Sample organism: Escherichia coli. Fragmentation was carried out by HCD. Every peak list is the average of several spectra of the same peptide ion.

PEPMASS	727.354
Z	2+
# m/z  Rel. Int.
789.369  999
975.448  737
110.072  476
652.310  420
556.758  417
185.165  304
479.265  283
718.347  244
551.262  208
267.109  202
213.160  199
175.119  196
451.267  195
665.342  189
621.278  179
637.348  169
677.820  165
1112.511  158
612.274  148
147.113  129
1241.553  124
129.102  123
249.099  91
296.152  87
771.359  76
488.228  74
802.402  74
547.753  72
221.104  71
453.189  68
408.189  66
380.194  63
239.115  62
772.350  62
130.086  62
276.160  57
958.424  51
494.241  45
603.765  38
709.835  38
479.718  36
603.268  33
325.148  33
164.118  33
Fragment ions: 175.119: y1 +R; 494.241: y4 +SMT; 551.262: y5 +G; 652.310: y6 +T; 789.369: y7 +H; 975.448: y8 +W; 488.228: y8 2+; 1112.511: y9 +H; 556.758: y9 2+; 1241.553: y10 +E; 621.278: y10 2+; 677.820: y11 2+ +L; 213.160: b2 +VL; 479.265: b4 +EH; 665.342: b5 +W; 802.402: b6 +H; 771.359: y7-H2O; 772.350: y7-NH3; 958.424: y8-NH3; 479.718: y8-NH3 2+; 547.753: y9-H2O 2+; 612.274: y10-H2O 2+; 185.165: a2; 451.267: a4; 637.348: a5; 718.347: parent-H2O 2+; 221.104: internal-HT-H2O; 239.115: internal-HT; 249.099: internal-EH-H2O; 267.109: internal-EH; 380.194: internal-LEH; 453.189: internal-EHW; 110.072: imm(H)
Suggested sequence: VLEHWHTGSMTR (prob. 0.99)
Mods: none
Bond coverage: 9 of 11
Protein's organism: Escherichia coli